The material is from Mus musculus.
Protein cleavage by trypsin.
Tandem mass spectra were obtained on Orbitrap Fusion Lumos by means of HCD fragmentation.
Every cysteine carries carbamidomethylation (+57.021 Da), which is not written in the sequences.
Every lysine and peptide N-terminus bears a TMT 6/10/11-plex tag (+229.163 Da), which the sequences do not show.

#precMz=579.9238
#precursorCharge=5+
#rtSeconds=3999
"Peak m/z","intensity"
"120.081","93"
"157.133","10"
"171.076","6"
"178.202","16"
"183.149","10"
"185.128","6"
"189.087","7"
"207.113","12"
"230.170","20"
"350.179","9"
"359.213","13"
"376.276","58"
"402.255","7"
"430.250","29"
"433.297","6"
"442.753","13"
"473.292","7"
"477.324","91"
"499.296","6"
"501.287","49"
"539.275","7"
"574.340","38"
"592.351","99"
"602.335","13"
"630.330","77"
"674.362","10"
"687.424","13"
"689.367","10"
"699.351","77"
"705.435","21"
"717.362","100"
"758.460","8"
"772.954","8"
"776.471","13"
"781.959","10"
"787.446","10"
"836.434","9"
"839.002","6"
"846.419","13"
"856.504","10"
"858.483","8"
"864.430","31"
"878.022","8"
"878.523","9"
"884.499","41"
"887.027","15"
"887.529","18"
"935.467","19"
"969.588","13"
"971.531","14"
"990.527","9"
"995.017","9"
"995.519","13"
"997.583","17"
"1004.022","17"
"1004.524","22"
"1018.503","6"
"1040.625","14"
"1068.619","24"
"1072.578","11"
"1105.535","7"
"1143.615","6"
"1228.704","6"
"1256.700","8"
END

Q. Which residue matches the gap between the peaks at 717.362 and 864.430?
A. Between the peaks lies a gap of 147.068, matching phenylalanine (F), for which the residue mass is 147.068.

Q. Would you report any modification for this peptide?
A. No modification to report.

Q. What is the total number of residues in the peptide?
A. Its length is 23 residues.

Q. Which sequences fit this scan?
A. EAAESFATSPLSYRPVAIALDTK (near certain)

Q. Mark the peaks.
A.
b5: 717.362
y3: 592.351
imm F: 120.081
y2: 477.324
b5-H2O: 699.351
b4: 630.330
y1: 376.276
b3: 501.287
y3-H2O: 574.340
b6: 864.430
b2: 430.250
b17^2+i: 1004.524
y4: 705.435
tag ion: 230.170
b7: 935.467
y14^2+i: 887.529
b17^2: 1004.022
y14^2: 887.027
a4: 602.335
b17-NH3^2: 995.519
b6-H2O: 846.419
y5: 776.471
b1: 359.213
y4-H2O: 687.424
a5: 689.367
internal-AI-CO: 157.133
y12^2: 781.959
y14-NH3^2: 878.523
b17-H2O^2: 995.017
a6: 836.434
y12-H2O^2: 772.954
y14-H2O^2: 878.022
y5-H2O: 758.460
a3: 473.292
a2: 402.255
internal-TS: 189.087
b9-H2O: 1105.535
internal-AI: 185.128
b8-H2O: 1018.503
internal-TS-H2O: 171.076
b20-H2O^2: 1143.615